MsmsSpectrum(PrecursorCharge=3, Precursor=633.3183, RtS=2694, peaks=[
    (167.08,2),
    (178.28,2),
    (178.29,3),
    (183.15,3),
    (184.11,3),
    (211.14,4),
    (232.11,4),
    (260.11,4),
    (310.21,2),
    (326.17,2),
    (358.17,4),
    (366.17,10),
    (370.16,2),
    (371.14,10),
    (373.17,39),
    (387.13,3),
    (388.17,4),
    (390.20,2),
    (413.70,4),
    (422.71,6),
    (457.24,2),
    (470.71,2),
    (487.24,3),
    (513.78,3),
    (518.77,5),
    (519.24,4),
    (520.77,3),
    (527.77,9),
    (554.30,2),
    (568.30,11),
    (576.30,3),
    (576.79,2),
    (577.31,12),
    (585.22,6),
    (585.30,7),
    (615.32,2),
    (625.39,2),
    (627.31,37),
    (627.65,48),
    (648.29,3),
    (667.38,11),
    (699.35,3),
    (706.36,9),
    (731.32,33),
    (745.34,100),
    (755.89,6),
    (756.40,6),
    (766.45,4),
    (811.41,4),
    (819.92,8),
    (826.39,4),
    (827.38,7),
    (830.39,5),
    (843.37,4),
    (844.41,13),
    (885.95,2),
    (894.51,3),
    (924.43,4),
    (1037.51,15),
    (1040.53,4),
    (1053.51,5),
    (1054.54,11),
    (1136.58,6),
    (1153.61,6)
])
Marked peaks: none made
Best hit: none found

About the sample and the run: The biological material was derived from Escherichia coli. The sample: fraction: peptide SEC fraction 10. Proteins were subjected to digestion with trypsin. The peptide ions were fragmented by HCD; the mass spectrometer was Orbitrap Fusion Lumos.